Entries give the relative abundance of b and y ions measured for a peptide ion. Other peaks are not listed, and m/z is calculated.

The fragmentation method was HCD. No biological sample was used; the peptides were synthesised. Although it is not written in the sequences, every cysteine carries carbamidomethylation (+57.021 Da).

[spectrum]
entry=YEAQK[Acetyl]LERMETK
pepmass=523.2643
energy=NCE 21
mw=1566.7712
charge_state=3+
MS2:
(147.113, 1) "y1+"|(248.160, 6) "y2+"|(293.113, 20) "b2+"|(364.150, 2) "b3+"|(530.775, 1) "b8++"|(538.792, 3) "y8++"|(602.821, 8) "y9++"|(638.340, 100) "y10++"|
(660.816, 4) "b10++"|(702.861, 26) "y11++"

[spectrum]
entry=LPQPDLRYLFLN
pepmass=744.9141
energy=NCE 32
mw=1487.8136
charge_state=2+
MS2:
(133.061, 18) "y1+"|(211.144, 20) "b2+"|(246.145, 15) "y2+"|(339.203, 20) "b3+"|(393.213, 4) "y3+"|(492.269, 6) "b8++"|(548.811, 7) "b9++"|(551.282, 3) "b5+"|
(575.816, 5) "y9++"|(622.345, 20) "b10++"|(678.887, 8) "b11++"|(688.372, 31) "y11++"|(938.546, 24) "y7+"|(983.531, 3) "b8+"|(1096.615, 6) "b9+"|(1150.625, 100) "y9+"|
(1243.683, 13) "b10+"|(1278.684, 14) "y10+"|(1356.767, 3) "b11+"

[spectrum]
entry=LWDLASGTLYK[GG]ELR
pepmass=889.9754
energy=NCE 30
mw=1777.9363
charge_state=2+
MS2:
(175.119, 8) "y1+"|(288.203, 12) "y2+"|(300.171, 23) "b2+"|(415.198, 82) "b3+"|(417.246, 9) "y3+"|(528.282, 7) "b4+"|(590.820, 4) "y9++"|(599.319, 9) "b5+"|
(626.338, 4) "y10++"|(659.383, 12) "y4+"|(682.880, 3) "y11++"|(686.351, 3) "b6+"|(740.394, 5) "y12++"|(822.447, 22) "y5+"|(833.433, 7) "y13++"|(935.531, 18) "y6+"|
(1036.579, 15) "y7+"|(1093.600, 50) "y8+"|(1180.632, 100) "y9+"|(1251.669, 66) "y10+"|(1364.753, 19) "y11+"|(1479.780, 31) "y12+"

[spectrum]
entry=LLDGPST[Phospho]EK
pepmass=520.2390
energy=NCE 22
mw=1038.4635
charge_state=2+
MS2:
(147.113, 1) "y1+"|(227.175, 39) "b2+"|(276.155, 1) "y2+"|(342.202, 9) "b3+"|(399.224, 3) "b4+"|(407.155, 2) "y7++"|(463.697, 5) "y8++"|(641.254, 7) "y5+"|
(698.276, 19) "y6+"|(813.303, 100) "y7+"|(926.387, 12) "y8+"

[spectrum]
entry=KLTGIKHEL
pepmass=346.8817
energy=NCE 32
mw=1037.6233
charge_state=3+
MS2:
(132.102, 46) "y1+"|(242.186, 11) "b2+"|(261.145, 4) "y2+"|(320.195, 5) "y5++"|(343.234, 4) "b3+"|(348.706, 17) "y6++"|(389.750, 2) "b7++"|(398.203, 100) "y3+"|
(399.229, 35) "y7++"|(400.255, 20) "b4+"|(455.771, 10) "y8++"|(513.340, 7) "b5+"|(526.298, 46) "y4+"|(639.382, 10) "y5+"|(641.434, 5) "b6+"|(696.404, 29) "y6+"|
(797.452, 35) "y7+"

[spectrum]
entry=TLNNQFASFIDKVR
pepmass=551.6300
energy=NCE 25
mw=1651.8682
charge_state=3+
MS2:
(215.139, 15) "b2+"|(329.182, 1) "b3+"|(402.282, 1) "y3+"|(432.751, 2) "y7++"|(468.269, 2) "y8++"|(517.309, 2) "y4+"|(541.803, 6) "y9++"|(605.833, 4) "y10++"|
(630.393, 1) "y5+"|(662.854, 12) "y11++"|(719.875, 100) "y12++"|(776.418, 3) "y13++"|(777.462, 2) "y6+"|(864.494, 3) "y7+"|(935.531, 3) "y8+"|(1082.599, 2) "y9+"

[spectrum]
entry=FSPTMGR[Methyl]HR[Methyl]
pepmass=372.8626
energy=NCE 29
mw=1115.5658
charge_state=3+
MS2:
(189.135, 27) "y1+"|(235.108, 11) "b2+"|(277.169, 2) "y4++"|(326.194, 7) "y2+"|(342.690, 12) "y5++"|(393.214, 47) "y6++"|(396.197, 1) "b7++"|(441.740, 100) "y7++"|
(485.256, 31) "y8++"

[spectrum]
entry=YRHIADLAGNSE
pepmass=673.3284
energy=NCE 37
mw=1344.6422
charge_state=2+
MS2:
(148.060, 14) "y1+"|(235.092, 27) "y2+"|(320.172, 13) "b2+"|(349.135, 2) "y3+"|(378.693, 62) "b6++"|(435.235, 19) "b7++"|(457.231, 15) "b3+"|(470.754, 8) "b8++"|
(499.264, 5) "b9++"|(556.286, 1) "b10++"|(570.315, 11) "b4+"|(641.352, 11) "b5+"|(756.379, 100) "b6+"|(869.463, 21) "b7+"|(940.500, 17) "b8+"|(997.521, 20) "b9+"|
(1111.564, 11) "b10+"